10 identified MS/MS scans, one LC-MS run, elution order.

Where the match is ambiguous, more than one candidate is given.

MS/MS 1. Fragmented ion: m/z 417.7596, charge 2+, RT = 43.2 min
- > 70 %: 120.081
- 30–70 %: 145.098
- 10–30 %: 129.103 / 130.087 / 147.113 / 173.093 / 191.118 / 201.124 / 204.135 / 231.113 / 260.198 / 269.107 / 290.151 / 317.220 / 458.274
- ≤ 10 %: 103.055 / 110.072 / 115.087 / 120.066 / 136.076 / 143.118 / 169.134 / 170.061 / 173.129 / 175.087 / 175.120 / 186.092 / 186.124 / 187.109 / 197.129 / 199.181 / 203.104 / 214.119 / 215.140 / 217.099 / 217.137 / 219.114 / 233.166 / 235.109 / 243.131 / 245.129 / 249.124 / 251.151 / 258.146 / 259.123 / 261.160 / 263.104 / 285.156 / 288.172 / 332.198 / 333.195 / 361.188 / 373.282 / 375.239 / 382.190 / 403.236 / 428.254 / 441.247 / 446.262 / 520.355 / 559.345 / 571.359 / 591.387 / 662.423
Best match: TAAAFILK (prob. 95%)
Error: +4.3 ppm; Cleavages seen: 6 of 7; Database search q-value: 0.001; Protein: TRAP transporter, DctM subunit (HMPREF9195_02132, A0AA87NPX8); Protein positions: 449-456
Labelled peaks: F immonium 120.081, y1-H2O 129.103, y1-NH3 130.087, a2 145.098, y1 147.113, b2 173.093, int. AAA 214.119, y2 260.198, int. AAF 290.151, int. AFI 332.198, int. AAAF 361.188, y3 373.282, int. AAFI 403.236, y4 520.355, y5 591.387, y6 662.423

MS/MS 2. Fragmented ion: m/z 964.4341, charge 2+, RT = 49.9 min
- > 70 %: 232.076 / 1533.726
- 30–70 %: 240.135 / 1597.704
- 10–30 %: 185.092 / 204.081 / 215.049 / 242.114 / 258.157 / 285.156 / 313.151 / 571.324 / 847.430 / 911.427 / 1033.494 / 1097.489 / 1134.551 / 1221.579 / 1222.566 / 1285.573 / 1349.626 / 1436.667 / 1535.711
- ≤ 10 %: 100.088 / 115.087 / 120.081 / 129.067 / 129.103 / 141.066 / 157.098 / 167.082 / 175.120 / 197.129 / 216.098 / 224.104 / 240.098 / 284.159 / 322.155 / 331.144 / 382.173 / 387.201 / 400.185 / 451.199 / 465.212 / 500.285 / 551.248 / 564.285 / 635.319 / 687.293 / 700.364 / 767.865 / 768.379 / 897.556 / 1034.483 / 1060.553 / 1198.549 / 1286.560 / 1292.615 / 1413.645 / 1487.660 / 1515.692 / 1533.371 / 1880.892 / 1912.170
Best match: AC(cam)VPSGASTGEFEALEM(ox)R (prob. 99%)
Error: +4.4 ppm; Cleavages seen: 12 of 17; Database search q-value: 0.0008
Labelled peaks: F immonium 120.081, y1 175.120, a2 204.081, int. SGA 216.098, int. PSG-H2O 224.104, b2 232.076, int. PSG 242.114, y2-CH4SO 258.157, int. VPS 284.159, int. PSGA 313.151, y2 322.155, b3 331.144, y3-CH4SO 387.201, int. PSGAS 400.185, y3 451.199, y4-CH4SO 500.285, y4 564.285, y5-CH4SO 571.324, y5 635.319, y6-CH4SO 700.364, y7-CH4SO 847.430, y7 911.427, y9-CH4SO 1033.494, y9 1097.489, y10-CH4SO 1134.551, y10 1198.549, y11-CH4SO 1221.579, y11 1285.573, y12-CH4SO 1292.615, y13 1413.645, y14-CH4SO 1436.667, y15-CH4SO 1533.726, y15 1597.704

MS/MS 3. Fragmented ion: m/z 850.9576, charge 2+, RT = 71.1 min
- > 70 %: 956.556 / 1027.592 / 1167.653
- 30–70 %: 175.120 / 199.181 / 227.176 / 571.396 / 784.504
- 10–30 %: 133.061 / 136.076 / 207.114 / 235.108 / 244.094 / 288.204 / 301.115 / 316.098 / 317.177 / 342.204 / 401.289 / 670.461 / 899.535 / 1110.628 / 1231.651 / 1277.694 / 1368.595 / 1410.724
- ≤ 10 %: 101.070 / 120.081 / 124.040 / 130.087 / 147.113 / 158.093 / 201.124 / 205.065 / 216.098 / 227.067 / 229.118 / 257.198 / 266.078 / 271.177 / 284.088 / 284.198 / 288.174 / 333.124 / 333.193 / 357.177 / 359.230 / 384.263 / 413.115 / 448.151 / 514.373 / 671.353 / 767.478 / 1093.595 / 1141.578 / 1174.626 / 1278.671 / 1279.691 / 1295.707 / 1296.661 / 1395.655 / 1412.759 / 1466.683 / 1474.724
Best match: LLDQGM(ox)AGDNVGLLLR (prob. 99%)
Error: +4.7 ppm; Cleavages seen: 14 of 15; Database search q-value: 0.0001; Protein: Elongation factor Tu (tuf, A0AA87NW34); Protein positions: 266-281
Labelled peaks: Q immonium 101.070, y1-NH3 158.093, y1 175.120, a2 199.181, int. LD-CO 201.124, int. GM(ox) 205.065, int. DQ-CO 216.098, b2 227.176, int. LD 229.118, int. DQ 244.094, y2-NH3 271.177, int. GLL 284.198, y2 288.204, int. DQG 301.115, int. QGM(ox) 333.124, b3 342.204, int. LDQ 357.177, y3-NH3 384.263, y3 401.289, int. DQGM(ox) 448.151, y4 514.373, y5 571.396, y6 670.461, y13-H2O++ 671.353, y7-NH3 767.478, y7 784.504, y8 899.535, y9 956.556, y10 1027.592, y11-CH4SO 1110.628, y12-CH4SO 1167.653, y11 1174.626, y12 1231.651, y13-CH4SO 1295.707, y14 1474.724

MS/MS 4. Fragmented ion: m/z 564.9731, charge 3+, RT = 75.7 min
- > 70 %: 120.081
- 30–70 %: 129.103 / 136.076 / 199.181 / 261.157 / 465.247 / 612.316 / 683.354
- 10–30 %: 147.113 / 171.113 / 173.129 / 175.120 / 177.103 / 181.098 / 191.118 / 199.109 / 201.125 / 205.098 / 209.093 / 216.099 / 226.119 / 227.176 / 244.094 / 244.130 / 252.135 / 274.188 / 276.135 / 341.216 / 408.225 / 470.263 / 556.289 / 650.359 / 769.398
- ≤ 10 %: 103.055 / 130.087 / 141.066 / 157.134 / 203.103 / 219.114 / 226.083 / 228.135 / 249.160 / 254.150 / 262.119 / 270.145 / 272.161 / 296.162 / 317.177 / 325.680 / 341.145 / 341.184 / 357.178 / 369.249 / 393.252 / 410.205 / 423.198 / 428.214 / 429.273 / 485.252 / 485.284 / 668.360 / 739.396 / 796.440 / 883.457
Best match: IINEPTAASLAFGFNK (prob. 99%)
Error: +5.4 ppm; Cleavages seen: 12 of 15; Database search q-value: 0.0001
Labelled peaks: F immonium 120.081, y1-H2O 129.103, y1-NH3 130.087, y1 147.113, int. PT-CO 171.113, int. SL-CO 173.129, int. FG-CO 177.103, int. PT-H2O 181.098, int. AF-CO 191.118, int. PT 199.109, a2 199.181, int. SL 201.125, int. FG 205.098, int. NE-CO 216.099, int. AF 219.114, int. NE-H2O 226.083, b2 227.176, int. IN 228.135, int. NE 244.094, y2-NH3 244.130, int. PTA-H2O 252.135, int. ASL-H2O 254.150, y2 261.157, int. FN 262.119, int. PTA 270.145, int. ASL 272.161, int. AFG 276.135, int. NEP 341.145, int. PTAA 341.184, b3 341.216, int. INE 357.178, y3 408.225, int. PTAAS 428.214, y4 465.247, b4 470.263, y5 612.316, b6-H2O 650.359, b6 668.360, y6 683.354, b7 739.396, y7 796.440

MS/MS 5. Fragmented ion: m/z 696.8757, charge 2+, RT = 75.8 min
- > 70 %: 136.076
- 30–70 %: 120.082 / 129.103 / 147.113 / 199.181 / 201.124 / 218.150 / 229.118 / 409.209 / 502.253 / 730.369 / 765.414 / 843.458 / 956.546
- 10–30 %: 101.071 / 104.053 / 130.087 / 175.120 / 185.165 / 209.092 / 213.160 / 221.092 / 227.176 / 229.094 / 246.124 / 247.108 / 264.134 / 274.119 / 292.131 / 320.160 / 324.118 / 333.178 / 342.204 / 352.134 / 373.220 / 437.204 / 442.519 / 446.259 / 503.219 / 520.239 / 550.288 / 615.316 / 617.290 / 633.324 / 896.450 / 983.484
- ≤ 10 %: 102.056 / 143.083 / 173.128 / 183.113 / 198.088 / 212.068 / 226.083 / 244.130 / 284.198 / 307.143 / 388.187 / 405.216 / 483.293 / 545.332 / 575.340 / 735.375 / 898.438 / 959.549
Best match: (pyro)-QPDILLLDEPTR (prob. 99%)
Error: +5.2 ppm; Cleavages seen: 9 of 11; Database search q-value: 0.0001; Protein: Ribose/galactose/methyl galactoside import ATP-binding protein (HMPREF9195_01200, A0AA87NM07); Protein positions: 415-426
Labelled peaks: Q immonium 101.071, E immonium 102.056, y1 175.120, b2 209.092, b3 324.118, int. DIL 342.204, y3 373.220, a4 409.209, b4 437.204, y4 502.253, b5 550.288, y5 617.290, y6 730.369, y7 843.458, y8 956.546
Likely also present: QYIDLINNQSMGYVIDAK/3 at m/z 695.69, with y1 147.113, y2 218.150, b2 292.131, y3 333.178, b3 405.216, y4 446.259, b4 520.239, y5 545.332, b5 633.324, y7 765.414, y9 983.484

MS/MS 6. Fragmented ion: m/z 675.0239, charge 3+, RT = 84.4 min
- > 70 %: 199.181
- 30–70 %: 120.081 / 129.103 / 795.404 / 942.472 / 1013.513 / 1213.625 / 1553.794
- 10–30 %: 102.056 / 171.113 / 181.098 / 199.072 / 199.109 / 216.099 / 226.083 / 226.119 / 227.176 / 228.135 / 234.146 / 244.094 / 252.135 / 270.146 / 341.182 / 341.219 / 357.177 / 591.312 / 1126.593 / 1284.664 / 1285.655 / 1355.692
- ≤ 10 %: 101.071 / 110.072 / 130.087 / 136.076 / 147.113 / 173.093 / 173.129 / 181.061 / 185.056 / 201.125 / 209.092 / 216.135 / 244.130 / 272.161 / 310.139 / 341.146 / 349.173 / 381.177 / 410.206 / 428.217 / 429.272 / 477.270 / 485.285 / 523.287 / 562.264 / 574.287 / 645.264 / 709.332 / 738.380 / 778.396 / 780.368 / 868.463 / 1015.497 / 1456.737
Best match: IINEPTAASLAFGFNKDSK (prob. 99%)
Error: +3.8 ppm; Cleavages seen: 17 of 18; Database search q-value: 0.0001
Labelled peaks: E immonium 102.056, F immonium 120.081, y1-H2O 129.103, y1-NH3 130.087, y1 147.113, int. PT-CO 171.113, int. TA 173.093, int. SL-CO 173.129, int. PT-H2O 181.098, int. PT 199.109, a2 199.181, int. SL 201.125, int. NE-CO 216.099, y2-H2O 216.135, int. NE-H2O 226.083, b2 227.176, int. IN 228.135, y2 234.146, int. NE 244.094, int. KD 244.130, int. PTA-H2O 252.135, int. PTA 270.146, int. ASL 272.161, int. NEP 341.146, int. PTAA 341.182, b3 341.219, y3 349.173, int. INE 357.177, int. PTAAS 428.217, y4 477.270, y5-NH3 574.287, y5 591.312, y6 738.380, y7 795.404, y8 942.472, y9 1013.513, y10 1126.593, y11 1213.625, y12 1284.664, y13 1355.692, y14 1456.737, y15 1553.794

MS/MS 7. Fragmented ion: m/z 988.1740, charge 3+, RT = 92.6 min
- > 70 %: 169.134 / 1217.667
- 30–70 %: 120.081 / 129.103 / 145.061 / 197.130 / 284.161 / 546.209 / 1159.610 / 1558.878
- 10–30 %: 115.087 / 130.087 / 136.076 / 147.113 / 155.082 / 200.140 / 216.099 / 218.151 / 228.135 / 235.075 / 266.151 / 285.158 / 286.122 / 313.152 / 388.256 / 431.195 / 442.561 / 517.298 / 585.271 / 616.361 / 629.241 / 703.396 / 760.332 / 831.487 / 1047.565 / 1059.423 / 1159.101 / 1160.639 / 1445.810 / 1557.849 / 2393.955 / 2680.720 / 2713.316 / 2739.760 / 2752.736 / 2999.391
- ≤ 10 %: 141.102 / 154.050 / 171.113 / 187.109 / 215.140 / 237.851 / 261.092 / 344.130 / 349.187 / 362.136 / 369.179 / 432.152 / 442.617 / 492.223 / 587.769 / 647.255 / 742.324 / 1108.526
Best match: SGAPVSM(ox)PGMMETILNLGLTDKSVEGLAK (prob. 95%)
Error: +4.7 ppm; Cleavages seen: 14 of 28; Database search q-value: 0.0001; Protein: Pyruvate, phosphate dikinase (HMPREF9195_01459, A0AA87NQM2); Protein positions: 99-127
Labelled peaks: y1-H2O 129.103, y1-NH3 130.087, b2 145.061, y1 147.113, y2-H2O 200.140, b3 216.099, y2 218.151, int. PVS-H2O 266.151, int. PVS 284.161, a4 285.158, int. PGM 286.122, b4 313.152, int. MET-H2O 344.130, int. MET 362.136, y4 388.256, int. PVSM(ox) 431.195, y5 517.298, int. PVSM(ox)PG 585.271, y6 616.361, int. PGMMET 647.255, y7 703.396, y8 831.487, y10 1047.565, y22++ 1159.101, y22++ 13C 1159.610, y11 1160.639, y12 1217.667

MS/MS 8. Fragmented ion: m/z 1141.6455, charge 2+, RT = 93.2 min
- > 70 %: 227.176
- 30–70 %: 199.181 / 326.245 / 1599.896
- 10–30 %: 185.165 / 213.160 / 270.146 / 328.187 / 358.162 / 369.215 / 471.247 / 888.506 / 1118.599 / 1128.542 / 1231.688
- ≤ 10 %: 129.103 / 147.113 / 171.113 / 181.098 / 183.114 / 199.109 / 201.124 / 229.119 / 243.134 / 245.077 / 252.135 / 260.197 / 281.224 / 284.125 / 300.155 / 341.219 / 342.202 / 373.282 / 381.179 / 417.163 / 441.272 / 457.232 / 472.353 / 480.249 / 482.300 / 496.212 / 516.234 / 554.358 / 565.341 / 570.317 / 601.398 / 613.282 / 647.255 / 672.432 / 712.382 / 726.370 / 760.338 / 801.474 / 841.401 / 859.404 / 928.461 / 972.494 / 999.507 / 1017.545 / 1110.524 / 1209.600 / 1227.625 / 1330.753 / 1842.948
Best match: LLVLDEPTAVLTESEAEVLLK (prob. 99%)
Error: +4.2 ppm; Cleavages seen: 16 of 20; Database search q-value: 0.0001; Protein: ABC transporter domain-containing protein (HMPREF9195_00035, A0AA87NUV6); Protein positions: 181-201
Labelled peaks: y1-H2O 129.103, y1 147.113, int. AV 171.113, int. PT-H2O 181.098, int. LV-CO 185.165, int. PT 199.109, a2 199.181, int. LD-CO 201.124, int. LV 213.160, b2 227.176, int. LD 229.119, int. DE 245.077, int. PTA-H2O 252.135, y2 260.197, int. PTA 270.146, int. AEV 300.155, b3 326.245, int. VLD 328.187, int. EVL 342.202, int. LDE 358.162, int. PTAV 369.215, y3 373.282, int. ESEA 417.163, int. LVLD 441.272, int. VLDE 457.232, y4 472.353, int. PTAVL 482.300, b5 554.358, y5 601.398, y6 672.432, y7 801.474, y8 888.506, y9 1017.545, y10 1118.599, y11 1231.688, y12 1330.753, y15 1599.896

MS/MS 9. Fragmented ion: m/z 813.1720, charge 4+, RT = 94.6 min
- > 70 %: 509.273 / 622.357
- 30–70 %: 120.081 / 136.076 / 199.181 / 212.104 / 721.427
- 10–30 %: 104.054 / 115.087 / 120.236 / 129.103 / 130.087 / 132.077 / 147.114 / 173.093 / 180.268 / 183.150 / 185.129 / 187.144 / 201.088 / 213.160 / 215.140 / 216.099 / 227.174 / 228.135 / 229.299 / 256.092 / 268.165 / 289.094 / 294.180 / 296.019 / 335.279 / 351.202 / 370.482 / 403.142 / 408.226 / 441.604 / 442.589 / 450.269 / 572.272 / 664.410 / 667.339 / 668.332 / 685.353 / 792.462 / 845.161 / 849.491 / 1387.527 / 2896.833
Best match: ASAENVLPLGTVLTLAATGSEMNC(cam)GAVITNFK (prob. 90%)
Error: +5.2 ppm; Cleavages seen: 10 of 31; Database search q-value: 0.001; Protein: Alcohol dehydrogenase iron-type/glycerol dehydrogenase GldA domain-containing protein (HMPREF9195_02382, A0AA87TDX6); Protein positions: 125-156
Labelled peaks: M immonium 104.054, F immonium 120.081, y1-H2O 129.103, y1-NH3 130.087, y1 147.114, int. AT 173.093, int. LA 185.129, int. LT-CO 187.144, int. AE 201.088, b3-H2O 212.104, int. VL 213.160, int. LT 215.140, int. TN 216.099, int. GAV 228.135, int. PLG 268.165, y2 294.180, int. NC(cam)GA 403.142, y3 408.226, y4 509.273, b6 572.272, y5 622.357, b7-H2O 667.339, b7-NH3 668.332, b7 685.353, y6 721.427, y7 792.462, y8 849.491

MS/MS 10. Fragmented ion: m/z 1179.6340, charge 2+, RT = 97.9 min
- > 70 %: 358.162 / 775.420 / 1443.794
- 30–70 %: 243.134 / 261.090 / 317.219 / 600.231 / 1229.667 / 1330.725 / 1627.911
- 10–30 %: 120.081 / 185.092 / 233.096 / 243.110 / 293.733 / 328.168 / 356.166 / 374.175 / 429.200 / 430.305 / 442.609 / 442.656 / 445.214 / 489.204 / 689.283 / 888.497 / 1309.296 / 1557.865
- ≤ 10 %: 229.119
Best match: EMLEDIAILTGGQVISEELGLK (prob. 90%)
Error: +5.7 ppm; Cleavages seen: 10 of 21; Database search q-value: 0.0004; Protein: Chaperonin GroEL (groEL, A0AA87TFM2); Protein positions: 286-307
Labelled peaks: int. DI 229.119, a2 233.096, int. GGQ 243.110, int. LE 243.134, b2 261.090, y3 317.219, b3-H2O 356.166, int. LED 358.162, b3 374.175, int. EDIA 429.200, y4 430.305, int. MLED 489.204, b5-H2O 600.231, y7 775.420, y8 888.497, y12 1229.667, y13 1330.725, y14 1443.794, y16 1627.911

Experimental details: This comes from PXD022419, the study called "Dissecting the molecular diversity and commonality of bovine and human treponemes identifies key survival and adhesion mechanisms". The sample: organism: Treponema sp. T19; material: cell pellet. Protease: trypsin. What were the spectra measured on? Q Exactive.